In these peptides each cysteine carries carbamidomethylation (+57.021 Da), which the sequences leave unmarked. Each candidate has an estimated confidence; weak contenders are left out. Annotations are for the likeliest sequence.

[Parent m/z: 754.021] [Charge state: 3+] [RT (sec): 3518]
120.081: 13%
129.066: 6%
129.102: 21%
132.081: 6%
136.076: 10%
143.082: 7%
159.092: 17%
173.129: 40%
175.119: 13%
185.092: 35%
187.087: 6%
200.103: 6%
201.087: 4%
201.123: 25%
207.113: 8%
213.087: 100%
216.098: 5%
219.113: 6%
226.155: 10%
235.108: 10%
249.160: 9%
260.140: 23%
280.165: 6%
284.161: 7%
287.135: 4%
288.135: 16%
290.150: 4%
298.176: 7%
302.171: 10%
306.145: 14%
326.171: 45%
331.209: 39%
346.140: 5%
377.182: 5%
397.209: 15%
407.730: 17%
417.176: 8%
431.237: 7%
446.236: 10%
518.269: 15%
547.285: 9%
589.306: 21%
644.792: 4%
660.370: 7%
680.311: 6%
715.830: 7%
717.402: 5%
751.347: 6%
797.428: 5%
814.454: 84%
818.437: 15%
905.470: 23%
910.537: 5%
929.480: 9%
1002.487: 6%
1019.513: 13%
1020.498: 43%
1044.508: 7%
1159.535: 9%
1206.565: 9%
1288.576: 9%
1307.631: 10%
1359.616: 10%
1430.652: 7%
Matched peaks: 175.119: y1 | 431.237: y5 | 518.269: y6 | 589.306: y7 | 717.402: y8 | 814.454: y9 | 407.730: y9^2 | 929.480: y10 | 1044.508: y11 | 1159.535: y12 | 1288.576: y13 | 644.792: y13^2 | 1359.616: y14 | 680.311: y14^2 | 1430.652: y15 | 715.830: y15^2 | 751.347: y16^2 | 213.087: b2 | 326.171: b3 | 397.209: b4 | 797.428: y9-NH3 | 185.092: a2 | 298.176: a3 | 129.066: int GA | 143.082: int AA | 200.103: int AQ | 201.087: int AE | 207.113: int SF-CO | 216.098: int QS | 219.113: int FA | 226.155: int PK | 235.108: int SF | 287.135: int AQS | 288.135: int SFA-H2O | 290.150: int FAA | 306.145: int SFA | 377.182: int SFAA | 120.081: imm F
Candidate peptides:
1) [Delta:H(2)C(2)]-ADIAQSFAAAEDDDPKASGAAGR (0.90)
Mods: an acetaldehyde adduct on the N-terminus | Explained intensity: 59% | Cleavages seen: 16 of 22 | From protein: Cytoplasmic filament protein A (cfpA, Q73PF7)

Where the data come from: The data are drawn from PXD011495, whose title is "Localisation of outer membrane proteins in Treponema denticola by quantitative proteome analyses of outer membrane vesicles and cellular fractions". The sample under study is from Treponema denticola ATCC 35405. The sample: strain: ATCC 35405. Proteolysis was carried out with trypsin. Instrument: Q Exactive; fragmentation: HCD.